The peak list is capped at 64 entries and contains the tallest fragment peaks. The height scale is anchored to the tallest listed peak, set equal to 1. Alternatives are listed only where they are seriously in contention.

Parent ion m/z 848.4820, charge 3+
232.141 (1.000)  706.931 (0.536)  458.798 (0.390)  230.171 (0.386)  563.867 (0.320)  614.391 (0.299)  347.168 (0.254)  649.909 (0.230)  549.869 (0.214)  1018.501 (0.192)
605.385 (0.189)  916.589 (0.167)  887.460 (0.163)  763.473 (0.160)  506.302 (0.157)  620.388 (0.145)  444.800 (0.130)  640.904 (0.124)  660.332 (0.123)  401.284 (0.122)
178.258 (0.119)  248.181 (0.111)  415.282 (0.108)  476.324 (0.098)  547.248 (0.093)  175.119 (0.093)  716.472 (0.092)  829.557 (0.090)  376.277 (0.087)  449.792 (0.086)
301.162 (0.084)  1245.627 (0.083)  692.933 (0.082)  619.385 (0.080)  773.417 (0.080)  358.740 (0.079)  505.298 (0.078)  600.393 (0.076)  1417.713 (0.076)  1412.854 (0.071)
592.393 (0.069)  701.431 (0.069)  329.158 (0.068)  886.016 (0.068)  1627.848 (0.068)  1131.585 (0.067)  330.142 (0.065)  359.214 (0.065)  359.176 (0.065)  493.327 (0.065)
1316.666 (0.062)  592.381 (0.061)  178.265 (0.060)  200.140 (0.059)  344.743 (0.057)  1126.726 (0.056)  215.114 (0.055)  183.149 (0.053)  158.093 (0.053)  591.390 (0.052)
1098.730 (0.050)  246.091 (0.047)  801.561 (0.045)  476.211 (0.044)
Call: [TMT6plex]-EK[TMT6plex]LSPLTANLMNLLAEN[Deamidated]GR - confident, 99%
Modified residues: a TMT 6/10/11-plex tag on the N-terminus, a TMT 6/10/11-plex tag on K2 and deamidation on N17
Formula: C105[13C]8H193N27[15N]2O34S
Theoretical neutral mass: 2542.4195 Da
Precursor mass error: +1.9 ppm
Backbone bonds with an ion: 17 of 18
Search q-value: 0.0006
Precursor neutral mass: 2542.424 Da
Order taken from the database: P5-L6
Peak identities:
175.119,y1+
232.141,y2+
347.168,y3+
476.211,y4+
547.248,y5+
660.332,y6+
773.417,y7+
887.460,y8+
1018.501,y9+
1131.585,y10+
1245.627,y11+
1316.666,y12+
1417.713,y13+
1627.848,y15+
359.214,b1+
716.472,b2+
358.740,b2++
829.557,b3+
415.282,b3++
916.589,b4+
458.798,b4++
1126.726,b6+
563.867,b6++
614.391,b7++
649.909,b8++
1412.854,b9+
706.931,b9++
763.473,b10++
886.016,b12++
158.093,y1-NH3+
215.114,y2-NH3+
329.158,y3-H2O+
330.142,y3-NH3+
449.792,b4-H2O++
605.385,b7-H2O++
640.904,b8-H2O++
801.561,a3+
1098.730,a6+
246.091,internal MN
359.176,internal NLM
230.171,intact tag

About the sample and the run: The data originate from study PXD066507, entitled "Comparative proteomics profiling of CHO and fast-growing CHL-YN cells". organism=Cricetulus griseus. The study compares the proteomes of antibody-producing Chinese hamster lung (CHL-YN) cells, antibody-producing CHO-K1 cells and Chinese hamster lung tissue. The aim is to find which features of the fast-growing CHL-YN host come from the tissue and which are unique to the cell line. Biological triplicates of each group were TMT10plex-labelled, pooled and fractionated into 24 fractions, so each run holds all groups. Sample details: tmt channels: CHO-K1-IgG cells, CHL-YN-IgG cells, lung tissue (triplicates); fraction: 24. Peptides were produced with trypsin as the protease. Instrument: Orbitrap Fusion Lumos (fragmentation by HCD).